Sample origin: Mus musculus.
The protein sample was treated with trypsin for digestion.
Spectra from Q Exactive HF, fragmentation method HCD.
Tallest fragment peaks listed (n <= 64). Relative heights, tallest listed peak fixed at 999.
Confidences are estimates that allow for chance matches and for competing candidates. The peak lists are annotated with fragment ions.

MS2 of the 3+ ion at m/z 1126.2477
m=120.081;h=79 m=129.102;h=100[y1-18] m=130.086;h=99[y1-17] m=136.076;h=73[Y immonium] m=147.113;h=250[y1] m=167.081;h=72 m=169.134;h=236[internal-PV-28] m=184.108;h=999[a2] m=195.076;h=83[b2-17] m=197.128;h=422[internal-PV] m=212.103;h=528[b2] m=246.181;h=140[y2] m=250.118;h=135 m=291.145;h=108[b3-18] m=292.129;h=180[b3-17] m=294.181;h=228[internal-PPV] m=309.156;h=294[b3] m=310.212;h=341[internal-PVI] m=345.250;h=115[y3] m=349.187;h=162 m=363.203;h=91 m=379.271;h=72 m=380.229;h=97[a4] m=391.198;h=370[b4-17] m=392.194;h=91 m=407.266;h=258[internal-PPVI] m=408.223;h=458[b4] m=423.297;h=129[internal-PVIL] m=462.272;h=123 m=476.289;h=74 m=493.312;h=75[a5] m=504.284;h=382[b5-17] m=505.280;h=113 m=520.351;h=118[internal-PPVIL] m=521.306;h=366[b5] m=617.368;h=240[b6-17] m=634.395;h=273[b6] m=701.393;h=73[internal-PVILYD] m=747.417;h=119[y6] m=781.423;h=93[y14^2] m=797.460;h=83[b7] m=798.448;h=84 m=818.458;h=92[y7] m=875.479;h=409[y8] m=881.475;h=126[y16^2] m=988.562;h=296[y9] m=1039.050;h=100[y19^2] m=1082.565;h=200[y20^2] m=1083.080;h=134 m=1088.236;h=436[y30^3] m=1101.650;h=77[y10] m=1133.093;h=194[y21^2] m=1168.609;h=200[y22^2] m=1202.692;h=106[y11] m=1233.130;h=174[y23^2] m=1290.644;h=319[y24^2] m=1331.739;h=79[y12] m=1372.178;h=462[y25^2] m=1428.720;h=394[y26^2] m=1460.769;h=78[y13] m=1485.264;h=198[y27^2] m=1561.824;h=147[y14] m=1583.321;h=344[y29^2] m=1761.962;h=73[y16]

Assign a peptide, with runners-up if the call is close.
NPPVILYDEATSSLDSITEETILGAMRDVVK
Certainty: high